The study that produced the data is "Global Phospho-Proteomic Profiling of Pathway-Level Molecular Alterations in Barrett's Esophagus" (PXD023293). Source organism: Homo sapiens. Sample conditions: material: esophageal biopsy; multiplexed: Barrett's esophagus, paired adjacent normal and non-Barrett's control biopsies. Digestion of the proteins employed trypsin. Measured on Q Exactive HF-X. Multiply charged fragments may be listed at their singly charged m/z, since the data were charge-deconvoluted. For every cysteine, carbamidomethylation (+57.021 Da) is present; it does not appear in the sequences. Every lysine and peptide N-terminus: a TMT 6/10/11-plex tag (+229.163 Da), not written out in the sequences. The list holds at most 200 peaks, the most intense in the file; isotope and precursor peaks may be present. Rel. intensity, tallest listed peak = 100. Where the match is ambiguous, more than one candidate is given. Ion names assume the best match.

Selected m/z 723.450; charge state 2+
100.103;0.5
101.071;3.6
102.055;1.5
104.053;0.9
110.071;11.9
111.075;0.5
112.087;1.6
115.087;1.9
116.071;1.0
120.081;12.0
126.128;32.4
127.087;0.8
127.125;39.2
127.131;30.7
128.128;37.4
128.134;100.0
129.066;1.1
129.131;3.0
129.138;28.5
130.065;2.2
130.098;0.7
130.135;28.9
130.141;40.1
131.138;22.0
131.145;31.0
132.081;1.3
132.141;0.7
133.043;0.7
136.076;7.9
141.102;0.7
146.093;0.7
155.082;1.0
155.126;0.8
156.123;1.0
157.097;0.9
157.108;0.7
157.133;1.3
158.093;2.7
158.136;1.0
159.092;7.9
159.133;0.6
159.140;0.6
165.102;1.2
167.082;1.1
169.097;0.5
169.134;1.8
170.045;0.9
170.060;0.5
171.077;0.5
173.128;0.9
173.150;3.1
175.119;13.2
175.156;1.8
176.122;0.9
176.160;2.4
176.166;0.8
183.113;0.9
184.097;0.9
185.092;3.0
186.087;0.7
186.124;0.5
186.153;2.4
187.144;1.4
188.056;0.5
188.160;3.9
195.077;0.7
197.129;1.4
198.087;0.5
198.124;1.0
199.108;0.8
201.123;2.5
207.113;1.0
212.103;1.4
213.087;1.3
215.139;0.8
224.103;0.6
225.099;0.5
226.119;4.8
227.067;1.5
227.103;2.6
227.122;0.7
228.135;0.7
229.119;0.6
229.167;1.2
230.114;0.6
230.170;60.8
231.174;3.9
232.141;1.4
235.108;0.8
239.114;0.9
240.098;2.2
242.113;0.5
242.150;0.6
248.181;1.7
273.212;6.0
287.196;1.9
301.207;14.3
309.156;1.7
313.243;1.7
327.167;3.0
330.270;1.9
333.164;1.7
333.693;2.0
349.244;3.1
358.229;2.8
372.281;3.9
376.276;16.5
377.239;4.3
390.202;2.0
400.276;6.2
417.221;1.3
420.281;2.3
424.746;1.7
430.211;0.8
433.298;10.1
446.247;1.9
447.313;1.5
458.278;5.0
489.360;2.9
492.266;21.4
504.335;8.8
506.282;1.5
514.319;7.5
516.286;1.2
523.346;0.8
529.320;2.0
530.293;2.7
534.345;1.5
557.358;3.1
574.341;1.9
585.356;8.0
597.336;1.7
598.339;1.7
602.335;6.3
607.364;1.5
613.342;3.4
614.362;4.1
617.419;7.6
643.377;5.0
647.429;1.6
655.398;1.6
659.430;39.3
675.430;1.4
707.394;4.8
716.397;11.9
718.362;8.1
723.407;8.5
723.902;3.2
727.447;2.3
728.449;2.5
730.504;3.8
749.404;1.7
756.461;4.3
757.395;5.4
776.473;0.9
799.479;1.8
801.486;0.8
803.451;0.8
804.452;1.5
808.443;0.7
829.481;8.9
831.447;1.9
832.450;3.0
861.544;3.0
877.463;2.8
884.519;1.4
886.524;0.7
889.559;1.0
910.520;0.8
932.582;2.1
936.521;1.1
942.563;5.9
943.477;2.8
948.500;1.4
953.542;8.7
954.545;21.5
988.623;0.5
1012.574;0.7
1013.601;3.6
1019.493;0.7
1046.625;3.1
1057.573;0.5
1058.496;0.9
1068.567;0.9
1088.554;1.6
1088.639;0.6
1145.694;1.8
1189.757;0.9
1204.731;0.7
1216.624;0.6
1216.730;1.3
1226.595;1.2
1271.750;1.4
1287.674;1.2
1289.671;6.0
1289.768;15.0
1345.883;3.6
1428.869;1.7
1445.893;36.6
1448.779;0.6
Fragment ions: 376.276: y1; 433.298: y2; 504.335: y3; 617.419: y4; 730.504: y5; 861.544: y6; 932.582: y7; 1046.625: y8; 1145.694: y9; 301.207: b1; 400.276: b2; 514.319: b3; 585.356: b4; 716.397: b5; 829.481: b6; 942.563: b7; 1013.601: b8; 458.278: y7-NH3(2+); 273.212: a1; 372.281: a2; 557.358: a4; 801.486: a6; 1445.893: precursor; 242.150: int LAG; 430.211: int NAMI; 104.053: immonium M; 230.170: cleaved tag; 126.128: reporter ion; 127.125: reporter ion; 127.131: reporter ion; 128.128: reporter ion; 128.134: reporter ion; 129.131: reporter ion; 129.138: reporter ion; 130.135: reporter ion; 130.141: reporter ion; 131.138: reporter ion; 131.145: reporter ion; 132.141: reporter ion iso1; 231.174: cleaved tag iso1
Assignment: AVNAMILAGK
Match confidence: 99%
Molecular formula: C59[13C]8H118N14[15N]2O16S | Share of listed intensity explained: 60% | Source protein: BAR/IMD domain-containing adapter protein 2-like 1 (BAIAP2L1, Q9UHR4) | Location: 40-49 | Species: Homo sapiens | Neutral mass: 1444.885 Da